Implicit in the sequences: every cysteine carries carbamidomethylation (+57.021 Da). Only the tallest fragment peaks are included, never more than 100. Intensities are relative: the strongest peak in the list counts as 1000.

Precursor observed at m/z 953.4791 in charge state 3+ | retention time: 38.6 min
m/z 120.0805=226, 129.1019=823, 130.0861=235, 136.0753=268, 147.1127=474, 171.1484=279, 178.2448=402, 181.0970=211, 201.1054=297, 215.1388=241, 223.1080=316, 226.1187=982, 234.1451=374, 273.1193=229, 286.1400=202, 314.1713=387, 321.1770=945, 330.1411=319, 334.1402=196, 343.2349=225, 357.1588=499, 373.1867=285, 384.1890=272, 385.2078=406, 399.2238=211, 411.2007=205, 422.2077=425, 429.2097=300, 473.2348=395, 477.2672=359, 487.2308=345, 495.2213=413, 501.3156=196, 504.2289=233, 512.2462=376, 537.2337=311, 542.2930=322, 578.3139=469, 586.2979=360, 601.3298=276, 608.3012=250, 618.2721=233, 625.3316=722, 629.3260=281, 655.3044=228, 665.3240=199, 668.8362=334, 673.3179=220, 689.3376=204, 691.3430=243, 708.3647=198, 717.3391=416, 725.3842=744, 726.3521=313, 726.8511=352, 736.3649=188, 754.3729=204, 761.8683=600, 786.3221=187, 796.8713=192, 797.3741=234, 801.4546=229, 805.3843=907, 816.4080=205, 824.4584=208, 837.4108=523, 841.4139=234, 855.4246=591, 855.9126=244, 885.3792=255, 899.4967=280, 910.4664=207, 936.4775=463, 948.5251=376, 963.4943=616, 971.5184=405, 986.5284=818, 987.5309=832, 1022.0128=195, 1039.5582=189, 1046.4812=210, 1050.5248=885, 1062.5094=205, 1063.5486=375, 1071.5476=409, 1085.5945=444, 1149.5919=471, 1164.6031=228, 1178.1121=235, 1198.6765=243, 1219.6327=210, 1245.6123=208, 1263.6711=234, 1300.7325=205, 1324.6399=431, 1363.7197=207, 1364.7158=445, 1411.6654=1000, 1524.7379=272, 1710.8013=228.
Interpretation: MPQFNVVNDKASYTLVSGQLKDM[Oxidation]QK selected as M+1 (90%)
Modifications: oxidation on M23; Matched intensity: 30%; Backbone bonds with an ion: 13 of 24; Measured neutral mass: 2857.415 Da (M+1 peak)
Peak assignments: 120.0805 -> imm. F | 129.1019 -> y1-18 | 130.0861 -> y1-17 | 136.0753 -> imm. Y | 147.1127 -> y1 | 201.1054 -> a2 | 357.1588 -> b3 | 422.2077 -> y3 | 473.2348 -> y4-64 | 504.2289 -> b4 | 537.2337 -> y4 | 601.3298 -> y5-64 | 618.2721 -> b5 | 665.3240 -> y5 | 717.3391 -> b6 | 816.4080 -> b7 | 899.4967 -> y8-64 | 963.4943 -> y8 | 986.5284 -> y9-64 | 987.5309 -> y9-64 13C | 1050.5248 -> y9 | 1085.5945 -> y10-64 | 1149.5919 -> y10 | 1198.6765 -> y11-64 | 1363.7197 -> y12 | 1364.7158 -> y12 13C

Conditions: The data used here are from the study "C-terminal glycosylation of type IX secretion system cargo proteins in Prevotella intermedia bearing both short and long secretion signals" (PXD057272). The sample was prepared from Prevotella intermedia ATCC 25611 = DSM 20706. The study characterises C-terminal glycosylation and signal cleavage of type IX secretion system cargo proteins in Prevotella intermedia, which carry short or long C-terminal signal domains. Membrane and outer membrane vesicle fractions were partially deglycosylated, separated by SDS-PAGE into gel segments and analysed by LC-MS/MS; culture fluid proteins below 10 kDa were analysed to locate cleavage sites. Conditions of this sample: strain: ATCC 25611; medium: brain-heart infusion and tryptic soy broth with hemin, vitamin K and cysteine; time: 24 h growth. Peptides were produced with trypsin as the protease. MS used: Orbitrap Fusion Lumos.